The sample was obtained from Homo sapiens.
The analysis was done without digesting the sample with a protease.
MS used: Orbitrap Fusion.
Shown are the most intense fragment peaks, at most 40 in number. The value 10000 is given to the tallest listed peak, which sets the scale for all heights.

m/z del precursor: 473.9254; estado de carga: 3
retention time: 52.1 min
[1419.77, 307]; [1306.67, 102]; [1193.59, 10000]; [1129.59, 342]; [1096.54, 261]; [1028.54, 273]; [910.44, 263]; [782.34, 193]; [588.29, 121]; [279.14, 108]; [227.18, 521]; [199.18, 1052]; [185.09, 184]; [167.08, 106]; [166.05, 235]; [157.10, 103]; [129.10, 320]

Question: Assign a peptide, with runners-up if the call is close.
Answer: LLPSVKEDKMLM[Oxidation]
Est. probability: 0.95
Next best: LLPSVKEDKM[Oxidation]LM 0.05

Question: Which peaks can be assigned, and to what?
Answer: 157.10 int(PS-CO) | 166.05 y1 | 167.08 int(PS-H2O) | 185.09 int(PS) | 199.18 a2 | 227.18 b2 | 279.14 y2 | 588.29 y10-H2O^2 | 782.34 y6 | 910.44 y7 | 1096.54 y9 | 1129.59 y10-CH4SO | 1193.59 y10 | 1306.67 y11